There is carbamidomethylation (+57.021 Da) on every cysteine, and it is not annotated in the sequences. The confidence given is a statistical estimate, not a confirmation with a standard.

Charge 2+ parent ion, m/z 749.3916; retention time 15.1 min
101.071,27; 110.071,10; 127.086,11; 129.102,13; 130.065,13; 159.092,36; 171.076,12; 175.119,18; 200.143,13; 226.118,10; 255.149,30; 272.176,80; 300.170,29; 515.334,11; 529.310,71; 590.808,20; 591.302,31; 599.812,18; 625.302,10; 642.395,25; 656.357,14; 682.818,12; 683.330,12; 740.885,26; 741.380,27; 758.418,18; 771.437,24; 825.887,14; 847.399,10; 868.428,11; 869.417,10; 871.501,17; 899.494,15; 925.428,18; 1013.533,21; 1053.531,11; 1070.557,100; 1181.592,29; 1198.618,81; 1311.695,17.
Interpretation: WLQGNQELPREK
Confidence: 99%
Other possibilities: none
Modified residues: none
Formula: C66H104N20O20
Monoisotopic mass: 1496.7736 Da
Mass error: -3.3 ppm
Explained intensity: 73%
Bond coverage: 8 of 11
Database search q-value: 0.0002
Neutral mass: 1496.769 Da
Peak assignments: imm(Q) (101.07) | y1-H2O+ (129.10) | imm(W) (159.09) | a2+ (272.18) | b2+ (300.17) | y4+ (529.31) | y10-H2O++ (590.81) | y10-NH3++ (591.30) | y10++ (599.81) | y5+ (642.40) | y11++ (656.36) | p-NH3++ (740.89) | p-NH3++ 13C (741.38) | y6+ (771.44) | y7+ (899.49) | y8+ (1013.53) | y9-NH3+ (1053.53) | y9+ (1070.56) | y10-NH3+ (1181.59) | y10+ (1198.62) | y11+ (1311.70)

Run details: Enzyme used for proteolysis: trypsin. Run on Orbitrap Exploris 480.